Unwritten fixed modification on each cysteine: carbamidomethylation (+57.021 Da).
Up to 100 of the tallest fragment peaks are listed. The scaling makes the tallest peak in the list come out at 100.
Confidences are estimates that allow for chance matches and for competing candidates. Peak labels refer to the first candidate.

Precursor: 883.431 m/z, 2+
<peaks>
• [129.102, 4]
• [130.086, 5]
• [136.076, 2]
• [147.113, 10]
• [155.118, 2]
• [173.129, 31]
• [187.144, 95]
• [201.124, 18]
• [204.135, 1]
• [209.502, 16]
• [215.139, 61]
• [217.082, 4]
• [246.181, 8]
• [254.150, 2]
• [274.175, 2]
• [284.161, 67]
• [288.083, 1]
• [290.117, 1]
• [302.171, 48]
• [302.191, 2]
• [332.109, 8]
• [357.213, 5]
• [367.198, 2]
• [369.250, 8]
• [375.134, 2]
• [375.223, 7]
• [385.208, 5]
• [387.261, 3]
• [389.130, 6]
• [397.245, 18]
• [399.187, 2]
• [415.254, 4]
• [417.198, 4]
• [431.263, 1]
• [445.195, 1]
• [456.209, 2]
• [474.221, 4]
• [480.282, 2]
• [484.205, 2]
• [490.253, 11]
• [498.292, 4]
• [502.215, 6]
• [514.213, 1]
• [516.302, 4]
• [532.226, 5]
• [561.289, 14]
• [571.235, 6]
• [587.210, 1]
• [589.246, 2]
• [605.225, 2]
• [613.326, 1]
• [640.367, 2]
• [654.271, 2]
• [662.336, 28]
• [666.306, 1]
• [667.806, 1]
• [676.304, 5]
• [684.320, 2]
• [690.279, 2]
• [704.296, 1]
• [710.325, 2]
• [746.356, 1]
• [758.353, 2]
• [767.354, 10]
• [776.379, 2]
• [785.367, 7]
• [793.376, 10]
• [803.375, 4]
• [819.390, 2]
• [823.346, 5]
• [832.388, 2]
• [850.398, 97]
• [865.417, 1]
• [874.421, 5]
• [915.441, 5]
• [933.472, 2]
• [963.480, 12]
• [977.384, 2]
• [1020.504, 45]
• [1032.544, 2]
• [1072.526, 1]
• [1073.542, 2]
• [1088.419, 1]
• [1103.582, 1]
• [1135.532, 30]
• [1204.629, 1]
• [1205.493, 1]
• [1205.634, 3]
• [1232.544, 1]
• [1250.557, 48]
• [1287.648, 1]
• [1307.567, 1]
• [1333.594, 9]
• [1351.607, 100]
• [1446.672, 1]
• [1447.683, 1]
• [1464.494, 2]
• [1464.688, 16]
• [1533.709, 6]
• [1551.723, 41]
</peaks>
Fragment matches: y1-H2O 129.102, y1-NH3 130.086, y1 147.113, int(LS-CO) 173.129, a2 187.144, int(LS) 201.124, b2 215.139, int(TD) 217.082, y2 246.181, a3 274.175, b3-H2O 284.161, int(DN(deam)G) 288.083, int(GMT) 290.117, b3 302.171, int(TDN(deam)) 332.109, y3-H2O 357.213, y3 375.223, a4 387.261, int(TDN(deam)G) 389.130, b4-H2O 397.245, b4 415.254, int(SITD) 417.198, int(ITDN(deam)) 445.195, y4 490.253, b5-H2O 498.292, b5 516.302, y5 561.289, y6 662.336, y13^2+ 676.304, b7 746.356, y15-H2O^2+ 767.354, b8-H2O 785.367, y7 793.376, b8 803.375, y8-H2O 832.388, y8 850.398, precursor-H2O^2+ 874.421, y9 963.480, y10 1020.504, y11 1135.532, y12-H2O 1232.544, y12 1250.557, y13-H2O 1333.594, y13 1351.607, y14-H2O 1446.672, y14-H2O isotope 1447.683, y14 1464.688, y15-H2O 1533.709, y15 1551.723
ID: TLSITDN(deam)GIGMTADEVK
Estimated confidence: 0.99
Mods: deamidation on N7; Formula: C73H124N18O30S; Backbone bonds with an ion: 15 of 16; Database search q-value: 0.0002; Source protein: Heat shock protein (htpG, P74702); Taxon: Synechocystis sp.; Order not fixed by the main ion series: T1-L2

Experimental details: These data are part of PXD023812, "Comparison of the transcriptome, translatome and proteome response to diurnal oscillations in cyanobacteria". Sample species: Synechocystis sp. PCC 6803 substr. GT-I. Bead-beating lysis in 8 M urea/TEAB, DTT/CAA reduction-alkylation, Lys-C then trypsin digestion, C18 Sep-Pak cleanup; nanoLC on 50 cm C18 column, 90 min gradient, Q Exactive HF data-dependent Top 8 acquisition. Sample details: strain: PCC 6803 substrain GT-I; material: cells; medium: BG-11; setting: turbidostat photobioreactor, artificial day-night light regime, 7% CO2. Enzyme used for proteolysis: trypsin. Measured on Q Exactive HF (HCD).